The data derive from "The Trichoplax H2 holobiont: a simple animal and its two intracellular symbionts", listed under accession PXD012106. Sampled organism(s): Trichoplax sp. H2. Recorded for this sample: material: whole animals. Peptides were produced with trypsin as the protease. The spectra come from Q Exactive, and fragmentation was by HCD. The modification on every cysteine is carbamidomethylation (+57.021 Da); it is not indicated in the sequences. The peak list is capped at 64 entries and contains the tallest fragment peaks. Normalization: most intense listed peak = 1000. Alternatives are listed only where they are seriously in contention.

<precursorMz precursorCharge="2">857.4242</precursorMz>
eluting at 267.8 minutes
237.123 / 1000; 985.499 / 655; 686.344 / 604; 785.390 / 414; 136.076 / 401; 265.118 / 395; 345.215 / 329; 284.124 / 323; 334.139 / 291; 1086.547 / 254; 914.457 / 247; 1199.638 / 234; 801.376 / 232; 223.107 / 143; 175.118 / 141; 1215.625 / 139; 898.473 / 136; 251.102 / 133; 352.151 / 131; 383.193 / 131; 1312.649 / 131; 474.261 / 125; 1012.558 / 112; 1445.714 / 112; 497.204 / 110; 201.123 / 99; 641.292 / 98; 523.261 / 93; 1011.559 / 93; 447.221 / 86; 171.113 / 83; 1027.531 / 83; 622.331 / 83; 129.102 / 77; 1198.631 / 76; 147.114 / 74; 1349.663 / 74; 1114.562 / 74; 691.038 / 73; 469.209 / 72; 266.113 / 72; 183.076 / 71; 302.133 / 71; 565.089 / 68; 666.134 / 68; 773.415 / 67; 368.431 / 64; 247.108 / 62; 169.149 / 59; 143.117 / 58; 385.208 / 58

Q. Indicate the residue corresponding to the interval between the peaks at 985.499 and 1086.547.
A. Subtraction gives 101.048, which matches the residue mass of threonine (T) (101.048).

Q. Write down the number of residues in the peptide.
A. Residue count: 14.

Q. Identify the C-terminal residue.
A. Lysine, K.

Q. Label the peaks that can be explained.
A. 147.114 = y1 +K; 345.215 = y3 +PT; 474.261 = y4 +E; 773.415 = y6 +LW; 985.499 = y8 +PD; 1086.547 = y9 +T; 1199.638 = y10 +L; 265.118 = b2 +TY; 352.151 = b3 +S; 129.102 = y1-H2O; 247.108 = b2-H2O; 334.139 = b3-H2O; 497.204 = b4-H2O; 237.123 = a2; 223.107 = YS-CO internal; 251.102 = YS internal; 641.292 = PDLWE internal; 136.076 = imm Y

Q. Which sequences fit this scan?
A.
1. TYSYLTPDLWEPTK (99%)

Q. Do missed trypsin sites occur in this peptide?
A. Missed sites: 0.

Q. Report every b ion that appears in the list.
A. b2 and b3.